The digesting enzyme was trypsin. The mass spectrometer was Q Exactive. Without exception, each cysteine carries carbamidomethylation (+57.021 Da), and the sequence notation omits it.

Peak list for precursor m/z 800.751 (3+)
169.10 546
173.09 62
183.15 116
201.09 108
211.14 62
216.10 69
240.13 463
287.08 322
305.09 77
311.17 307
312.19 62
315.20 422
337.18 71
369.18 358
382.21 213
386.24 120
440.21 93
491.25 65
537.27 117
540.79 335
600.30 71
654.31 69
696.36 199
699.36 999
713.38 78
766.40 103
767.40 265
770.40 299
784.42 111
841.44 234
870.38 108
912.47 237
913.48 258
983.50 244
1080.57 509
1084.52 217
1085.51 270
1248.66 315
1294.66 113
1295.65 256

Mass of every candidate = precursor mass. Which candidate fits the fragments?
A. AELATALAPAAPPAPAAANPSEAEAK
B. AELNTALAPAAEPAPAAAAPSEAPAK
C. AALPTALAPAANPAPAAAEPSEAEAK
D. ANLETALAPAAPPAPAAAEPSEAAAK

(B)

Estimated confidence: 99%
Fragment annotation: int(AP) = 169.10, a2 = 173.09, b2 = 201.09, int(NT) = 216.10, int(APA) = 240.13, int(APAA) = 311.17, y3 = 315.20, int(PAPA) = 337.18, int(PAAE) = 369.18, int(PAAAA) = 382.21, y4 = 386.24, int(PAAEPA) = 537.27, y12(2+) = 540.79, b6 = 600.30, b7-17 = 696.36, y7 = 699.36, b7 = 713.38, b8-17 = 767.40, y8 = 770.40, b8 = 784.42, y9 = 841.44, y10 = 912.47, y10 M+1 = 913.48, y12 = 1080.57, y14 = 1248.66